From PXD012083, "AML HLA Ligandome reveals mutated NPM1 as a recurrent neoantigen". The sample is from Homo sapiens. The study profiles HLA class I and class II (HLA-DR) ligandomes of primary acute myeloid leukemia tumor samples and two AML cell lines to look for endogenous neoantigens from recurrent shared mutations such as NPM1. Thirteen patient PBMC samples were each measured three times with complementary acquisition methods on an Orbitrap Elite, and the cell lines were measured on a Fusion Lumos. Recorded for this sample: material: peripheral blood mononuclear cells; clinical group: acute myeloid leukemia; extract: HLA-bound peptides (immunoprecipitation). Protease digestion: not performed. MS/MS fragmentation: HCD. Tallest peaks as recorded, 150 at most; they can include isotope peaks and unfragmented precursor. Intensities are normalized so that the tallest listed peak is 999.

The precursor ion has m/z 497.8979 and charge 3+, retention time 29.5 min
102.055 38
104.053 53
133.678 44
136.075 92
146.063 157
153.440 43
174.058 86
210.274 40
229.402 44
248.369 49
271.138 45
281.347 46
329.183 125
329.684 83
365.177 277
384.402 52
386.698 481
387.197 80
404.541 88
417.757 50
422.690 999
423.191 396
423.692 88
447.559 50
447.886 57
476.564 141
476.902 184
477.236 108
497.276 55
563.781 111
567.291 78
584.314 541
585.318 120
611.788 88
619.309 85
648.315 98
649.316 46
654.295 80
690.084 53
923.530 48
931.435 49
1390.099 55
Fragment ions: 648.315 y6, 174.058 b1, 365.177 b5^2+, 422.690 b6^2+, 584.314 y6-CH4SO, 611.788 b10-NH3^2+, 146.063 a1, 476.564 p-CH4SO^3+, 104.053 Imm-M, 423.191 b6^2+ iso1, 423.692 b6^2+ iso2, 476.902 p-CH4SO^3+ iso1, 477.236 p-CH4SO^3+ iso2, 585.318 y6-CH4SO iso1, 649.316 y6 iso1
Proposed sequence: (+42.01)-MQRRDDPAARM(+15.99)S [probable]
Mods: acetylation on the N-terminus and oxidation on M11
Chemical formula: C57H98N22O21S2
Precursor mass error: +0.0 ppm
Matched intensity: 61%
Source protein: KH domain-containing, RNA-binding, signal transduction-associated protein 1 (KHDRBS1, Q07666)
Neutral mass: 1490.672 Da
Residues the ladder does not order: Q2-D5, P7-S12